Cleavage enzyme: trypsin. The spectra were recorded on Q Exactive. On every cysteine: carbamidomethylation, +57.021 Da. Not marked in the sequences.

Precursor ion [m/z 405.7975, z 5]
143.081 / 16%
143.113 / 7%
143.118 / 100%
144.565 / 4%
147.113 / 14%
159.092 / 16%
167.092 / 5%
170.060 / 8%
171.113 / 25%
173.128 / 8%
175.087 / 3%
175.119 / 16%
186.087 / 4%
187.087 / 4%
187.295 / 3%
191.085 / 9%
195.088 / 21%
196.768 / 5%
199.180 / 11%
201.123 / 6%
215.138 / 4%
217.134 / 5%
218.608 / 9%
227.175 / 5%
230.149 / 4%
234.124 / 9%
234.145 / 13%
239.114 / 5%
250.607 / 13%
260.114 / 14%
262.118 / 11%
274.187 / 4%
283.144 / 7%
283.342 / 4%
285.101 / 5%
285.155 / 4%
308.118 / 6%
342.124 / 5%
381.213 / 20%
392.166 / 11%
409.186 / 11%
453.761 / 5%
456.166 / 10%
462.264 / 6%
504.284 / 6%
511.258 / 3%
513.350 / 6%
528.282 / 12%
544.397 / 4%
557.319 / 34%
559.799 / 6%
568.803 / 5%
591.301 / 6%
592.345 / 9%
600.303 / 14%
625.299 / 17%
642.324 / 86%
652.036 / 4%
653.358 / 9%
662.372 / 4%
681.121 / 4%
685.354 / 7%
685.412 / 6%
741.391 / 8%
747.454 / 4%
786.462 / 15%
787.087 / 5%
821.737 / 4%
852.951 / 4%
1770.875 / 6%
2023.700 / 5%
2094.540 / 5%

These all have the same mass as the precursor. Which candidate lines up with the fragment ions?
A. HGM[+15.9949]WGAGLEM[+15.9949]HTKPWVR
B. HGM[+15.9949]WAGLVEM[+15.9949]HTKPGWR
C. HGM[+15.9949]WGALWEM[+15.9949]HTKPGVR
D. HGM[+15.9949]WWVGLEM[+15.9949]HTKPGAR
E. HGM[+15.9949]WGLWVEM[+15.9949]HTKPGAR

Result: A, HGM[+15.9949]WGAGLEM[+15.9949]HTKPWVR. b and y ions that find a matching peak: 10 for A, 4 for B, 5 for C, 3 for D and 3 for E.

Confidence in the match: 0.98
Interpreted peaks:
159.092: imm(W)
167.092: a2
175.119: y1
186.087: int(GAG)
195.088: b2
274.187: y2
342.124: b3
462.264: y7++
557.319: y4
591.301: y9-H2O++
600.303: y9++
653.358: y11-CH4SO++
685.354: y11++
685.412: y5
786.462: y6